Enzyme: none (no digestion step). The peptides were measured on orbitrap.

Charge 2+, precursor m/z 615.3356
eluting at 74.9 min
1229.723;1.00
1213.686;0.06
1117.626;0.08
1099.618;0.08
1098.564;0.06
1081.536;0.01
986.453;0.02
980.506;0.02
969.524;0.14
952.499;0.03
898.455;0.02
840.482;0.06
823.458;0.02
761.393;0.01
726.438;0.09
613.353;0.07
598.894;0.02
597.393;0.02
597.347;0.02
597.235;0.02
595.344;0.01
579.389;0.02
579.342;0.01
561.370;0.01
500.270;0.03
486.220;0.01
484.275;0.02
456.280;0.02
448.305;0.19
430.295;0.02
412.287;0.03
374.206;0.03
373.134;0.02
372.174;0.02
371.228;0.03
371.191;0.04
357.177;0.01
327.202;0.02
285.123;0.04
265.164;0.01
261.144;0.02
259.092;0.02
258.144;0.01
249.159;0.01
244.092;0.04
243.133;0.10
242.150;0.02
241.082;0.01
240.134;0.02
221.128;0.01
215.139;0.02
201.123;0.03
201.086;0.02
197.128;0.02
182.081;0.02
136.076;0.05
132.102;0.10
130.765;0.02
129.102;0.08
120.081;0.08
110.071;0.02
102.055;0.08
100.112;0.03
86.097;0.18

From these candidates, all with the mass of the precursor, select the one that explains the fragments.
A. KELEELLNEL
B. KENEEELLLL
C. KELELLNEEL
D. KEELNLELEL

Candidate C. How many b and y ions match? 7 for A, 3 for B, 10 for C and 6 for D.

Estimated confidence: 99%
Fragment ions:
- immonium L/I, 86.097
- immonium E, 102.055
- y1, 132.102
- b2-18, 240.134
- y2-18, 243.133
- b2, 258.144
- y2, 261.144
- LNE internal, 357.177
- b3, 371.228
- y3-18, 372.174
- NEE internal, 373.134
- y4-18, 486.220
- b4, 500.270
- b5-18, 595.344
- b5, 613.353
- b6, 726.438
- b7-17, 823.458
- b7, 840.482
- b8-17, 952.499
- b8, 969.524
- b9-17, 1081.536
- b9, 1098.564